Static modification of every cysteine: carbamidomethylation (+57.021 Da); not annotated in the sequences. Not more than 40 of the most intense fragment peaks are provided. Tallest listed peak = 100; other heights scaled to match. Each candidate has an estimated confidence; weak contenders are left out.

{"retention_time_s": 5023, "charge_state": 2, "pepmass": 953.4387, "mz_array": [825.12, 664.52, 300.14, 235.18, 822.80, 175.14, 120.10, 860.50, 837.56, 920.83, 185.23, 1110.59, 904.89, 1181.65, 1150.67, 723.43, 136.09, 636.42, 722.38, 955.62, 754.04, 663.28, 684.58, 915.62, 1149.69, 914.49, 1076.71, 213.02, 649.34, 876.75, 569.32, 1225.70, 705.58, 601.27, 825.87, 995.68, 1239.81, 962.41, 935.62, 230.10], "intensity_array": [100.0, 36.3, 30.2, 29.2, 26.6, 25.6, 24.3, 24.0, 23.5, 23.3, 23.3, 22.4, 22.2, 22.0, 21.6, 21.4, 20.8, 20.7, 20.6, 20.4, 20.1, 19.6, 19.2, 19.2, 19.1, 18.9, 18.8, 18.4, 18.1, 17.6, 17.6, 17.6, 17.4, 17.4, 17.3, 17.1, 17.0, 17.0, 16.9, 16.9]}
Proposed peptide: VYPSDYADCISFLEAR (very likely)
Elemental formula: C85H124N20O28S
Calculated mass: 1904.8615 Da
Explained intensity: 20%
Backbone bonds with an ion: 5 of 15
Peak labels:
175.14	y1
722.38	y6
995.68	y8
1110.59	y9
1181.65	y10
235.18	a2
120.10	imm F
136.09	imm Y

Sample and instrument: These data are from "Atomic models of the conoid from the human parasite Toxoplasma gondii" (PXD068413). The biological source of the sample is Toxoplasma gondii. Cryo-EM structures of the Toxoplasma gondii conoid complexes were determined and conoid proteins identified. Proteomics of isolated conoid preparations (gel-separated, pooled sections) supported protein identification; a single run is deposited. Protease used: trypsin. The spectra were recorded on Orbitrap Eclipse. Fragment m/z values are accurate only to about 0.5.